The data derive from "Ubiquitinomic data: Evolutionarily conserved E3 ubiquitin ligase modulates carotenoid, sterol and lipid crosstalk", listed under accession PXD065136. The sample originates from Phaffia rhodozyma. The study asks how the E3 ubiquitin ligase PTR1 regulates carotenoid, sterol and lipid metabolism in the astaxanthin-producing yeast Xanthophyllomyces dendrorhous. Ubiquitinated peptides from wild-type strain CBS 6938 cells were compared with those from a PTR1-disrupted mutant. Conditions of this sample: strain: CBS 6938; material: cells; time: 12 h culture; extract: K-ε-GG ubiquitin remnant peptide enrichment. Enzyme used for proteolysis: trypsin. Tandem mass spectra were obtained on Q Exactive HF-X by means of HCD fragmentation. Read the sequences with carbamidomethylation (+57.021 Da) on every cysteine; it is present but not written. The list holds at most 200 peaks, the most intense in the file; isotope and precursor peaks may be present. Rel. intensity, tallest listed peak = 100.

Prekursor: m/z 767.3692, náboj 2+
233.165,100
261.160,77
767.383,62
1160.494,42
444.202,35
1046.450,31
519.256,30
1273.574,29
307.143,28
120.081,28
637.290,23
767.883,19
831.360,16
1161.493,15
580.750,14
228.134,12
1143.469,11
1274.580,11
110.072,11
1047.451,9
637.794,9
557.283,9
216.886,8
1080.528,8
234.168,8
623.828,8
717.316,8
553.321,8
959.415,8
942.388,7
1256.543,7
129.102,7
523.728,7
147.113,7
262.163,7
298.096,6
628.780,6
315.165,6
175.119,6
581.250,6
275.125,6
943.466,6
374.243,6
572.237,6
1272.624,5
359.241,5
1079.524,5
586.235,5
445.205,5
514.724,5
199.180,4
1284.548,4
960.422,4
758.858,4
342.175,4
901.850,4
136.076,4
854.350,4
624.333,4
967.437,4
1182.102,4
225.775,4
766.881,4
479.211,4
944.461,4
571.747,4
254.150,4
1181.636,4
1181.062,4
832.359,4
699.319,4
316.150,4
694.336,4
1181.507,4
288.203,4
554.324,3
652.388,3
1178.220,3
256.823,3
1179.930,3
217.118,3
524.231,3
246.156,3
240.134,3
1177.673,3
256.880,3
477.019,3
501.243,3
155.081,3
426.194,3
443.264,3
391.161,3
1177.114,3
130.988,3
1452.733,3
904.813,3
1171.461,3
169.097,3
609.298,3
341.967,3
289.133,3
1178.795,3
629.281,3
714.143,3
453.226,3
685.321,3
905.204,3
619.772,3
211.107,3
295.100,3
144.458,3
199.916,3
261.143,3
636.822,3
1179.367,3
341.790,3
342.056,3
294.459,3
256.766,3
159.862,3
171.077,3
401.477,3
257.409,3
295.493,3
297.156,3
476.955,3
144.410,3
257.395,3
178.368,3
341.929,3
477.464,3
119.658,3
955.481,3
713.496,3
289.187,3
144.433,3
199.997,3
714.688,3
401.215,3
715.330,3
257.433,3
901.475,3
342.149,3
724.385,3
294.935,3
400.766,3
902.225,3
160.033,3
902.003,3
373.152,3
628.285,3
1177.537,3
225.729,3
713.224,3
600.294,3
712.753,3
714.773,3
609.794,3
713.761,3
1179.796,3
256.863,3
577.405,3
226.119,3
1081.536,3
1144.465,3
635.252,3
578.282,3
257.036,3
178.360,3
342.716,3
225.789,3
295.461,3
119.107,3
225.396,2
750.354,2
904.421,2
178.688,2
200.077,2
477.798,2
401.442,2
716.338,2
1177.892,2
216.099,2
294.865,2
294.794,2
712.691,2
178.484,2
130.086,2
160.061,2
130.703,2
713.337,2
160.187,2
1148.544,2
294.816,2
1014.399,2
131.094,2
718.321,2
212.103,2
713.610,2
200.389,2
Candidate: FIINSQNCIHCK (very high)
Mods: only the fixed ones; Formula: C65H104N20O19S2; Monoisotopic mass: 1532.7228 Da; Mass error: +0.7 ppm; Intensity explained: 53%; Bond coverage: 10 of 11; Source protein: Electron transfer flavoprotein-ubiquinone oxidoreductase (A0A0F7SNN6); Position in protein: 582-593; Organism: Phaffia rhodozyma; Observed mass: 1532.724 Da
Matched peaks: 147.113 = y1, 307.143 = y2, 444.202 = y3, 557.283 = y4, 717.316 = y5, 831.360 = y6, 959.415 = y7, 1046.450 = y8, 523.728 = y8++, 1160.494 = y9, 580.750 = y9++, 1273.574 = y10, 637.290 = y10++, 261.160 = b2, 374.243 = b3, 129.102 = y1-H2O, 130.086 = y1-NH3, 289.133 = y2-H2O, 426.194 = y3-H2O, 942.388 = y7-NH3, 514.724 = y8-H2O++, 1143.469 = y9-NH3, 571.747 = y9-H2O++, 572.237 = y9-NH3++, 1256.543 = y10-NH3, 628.285 = y10-H2O++, 628.780 = y10-NH3++, 233.165 = a2, 758.858 = precursor-NH3++, 216.099 = internal-SQ, 228.134 = internal-IN, 297.156 = internal-INS-H2O, 298.096 = internal-HC, 315.165 = internal-INS, 110.072 = H immonium, 120.081 = F immonium, 234.168 = a2 13C, 262.163 = b2 13C, 445.205 = y3 13C, 524.231 = y8++ 13C, 581.250 = y9++ 13C, 629.281 = y10-NH3++ 13C, 637.794 = y10++ 13C, 718.321 = y5 13C, 832.359 = y6 13C, 960.422 = y7 13C, 1047.451 = y8 13C, 1144.465 = y9-NH3 13C, 1161.493 = y9 13C, 1274.580 = y10 13C